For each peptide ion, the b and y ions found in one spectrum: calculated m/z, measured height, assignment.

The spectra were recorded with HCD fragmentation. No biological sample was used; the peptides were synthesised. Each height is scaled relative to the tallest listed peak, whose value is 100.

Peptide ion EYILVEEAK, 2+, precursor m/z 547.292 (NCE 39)
147.113; I=35 y1
218.150; I=97 y2
293.113; I=58 b2
347.193; I=42 y3
406.197; I=6 b3
476.235; I=82 y4
575.304; I=100 y5
688.388; I=98 y6
801.472; I=30 y7

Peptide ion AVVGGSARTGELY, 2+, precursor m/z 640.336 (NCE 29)
171.113; I=99 b2
182.081; I=33 y1
270.181; I=15 b3
295.165; I=19 y2
327.203; I=5 b4
384.224; I=1 b5
493.257; I=3 b11++
555.283; I=9 y11++
698.394; I=3 b8
738.378; I=5 y6
809.415; I=9 y7
856.464; I=1 b10
896.447; I=9 y8
953.469; I=25 y9
985.506; I=20 b11
1010.490; I=100 y10
1098.590; I=6 b12
1109.559; I=53 y11

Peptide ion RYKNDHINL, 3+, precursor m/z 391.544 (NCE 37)
132.102; I=15 y1
320.172; I=13 b2
407.701; I=100 b6++
448.267; I=6 b3
464.243; I=7 b7++
562.310; I=5 b4
677.337; I=29 b5
814.395; I=10 b6